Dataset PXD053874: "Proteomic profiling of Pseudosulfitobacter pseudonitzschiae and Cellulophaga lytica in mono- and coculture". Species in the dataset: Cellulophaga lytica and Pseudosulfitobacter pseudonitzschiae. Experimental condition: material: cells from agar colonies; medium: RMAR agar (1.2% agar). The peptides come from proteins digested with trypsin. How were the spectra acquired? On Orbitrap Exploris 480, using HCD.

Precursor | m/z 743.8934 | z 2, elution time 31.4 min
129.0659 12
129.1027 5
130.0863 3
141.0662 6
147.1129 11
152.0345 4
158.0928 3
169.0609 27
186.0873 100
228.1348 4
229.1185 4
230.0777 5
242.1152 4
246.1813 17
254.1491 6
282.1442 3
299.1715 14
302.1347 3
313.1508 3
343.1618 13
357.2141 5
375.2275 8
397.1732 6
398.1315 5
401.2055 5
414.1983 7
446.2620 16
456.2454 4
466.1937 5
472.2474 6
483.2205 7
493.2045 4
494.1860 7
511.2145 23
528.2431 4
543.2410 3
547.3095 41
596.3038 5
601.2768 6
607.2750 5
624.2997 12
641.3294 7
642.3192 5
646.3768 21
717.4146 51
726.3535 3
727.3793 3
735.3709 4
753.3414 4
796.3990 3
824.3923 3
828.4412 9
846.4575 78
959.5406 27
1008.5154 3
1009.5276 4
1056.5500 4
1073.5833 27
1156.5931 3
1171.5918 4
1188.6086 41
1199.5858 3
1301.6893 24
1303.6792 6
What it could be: {"GQLDNLEAVTAEVK": "99%"}
Elemental formula: C63H107N17O24; Mass error: +3.2 ppm; Explained intensity: 84%; Cleavages seen: 12 of 13
Identified fragments: 129.10 [y1-18]; 130.09 [y1-17]; 147.11 [y1]; 158.09 [a2]; 169.06 [b2-17]; 186.09 [b2]; 228.13 [int(NL)]; 229.12 [int(LD)]; 230.08 [int(DN)]; 246.18 [y2]; 282.14 [b3-17]; 299.17 [b3]; 302.13 [int(TAE)]; 343.16 [int(LDN)]; 357.21 [y3-18]; 375.23 [y3]; 397.17 [b4-17]; 401.21 [int(EAVT)]; 414.20 [b4]; 446.26 [y4]; 456.25 [int(LDNL)]; 511.21 [b5-17]; 528.24 [b5]; 547.31 [y5]; 624.30 [b6-17]; 641.33 [b6]; 646.38 [y6]; 717.41 [y7]; 735.37 [prec-17(2+)]; 753.34 [b7-17]; 828.44 [y8-18]; 846.46 [y8]; 959.54 [y9]; 1056.55 [y10-17]; 1073.58 [y10]; 1171.59 [y11-17]; 1188.61 [y11]; 1301.69 [y12]